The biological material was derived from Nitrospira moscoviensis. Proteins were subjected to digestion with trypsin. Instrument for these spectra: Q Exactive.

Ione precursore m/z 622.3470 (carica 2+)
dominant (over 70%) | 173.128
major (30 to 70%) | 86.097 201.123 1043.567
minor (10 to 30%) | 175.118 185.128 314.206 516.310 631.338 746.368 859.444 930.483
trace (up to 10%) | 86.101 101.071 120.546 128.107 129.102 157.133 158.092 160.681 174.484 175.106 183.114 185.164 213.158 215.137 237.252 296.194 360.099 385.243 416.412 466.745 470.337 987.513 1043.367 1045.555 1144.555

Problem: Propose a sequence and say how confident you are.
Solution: TVLALDDEIVR
Assignment confidence: high, 99%

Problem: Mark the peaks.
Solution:
imm L/I	86.097
LA-CO internal	157.133
y1-NH3	158.092
a2	173.128
y1	175.118
b2-H2O	183.114
LA internal	185.128
VL-CO internal	185.164
b2	201.123
VL internal	213.158
b3-H2O	296.194
b3	314.206
DDE internal	360.099
b4	385.243
y4	516.310
y5	631.338
y6	746.368
y7	859.444
y8	930.483
y9	1043.567

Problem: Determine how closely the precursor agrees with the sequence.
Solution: m/z (calc) = 622.3483; error = -2.0 ppm.

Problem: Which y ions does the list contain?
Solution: y1, y4, y5, y6, y7, y8 and y9.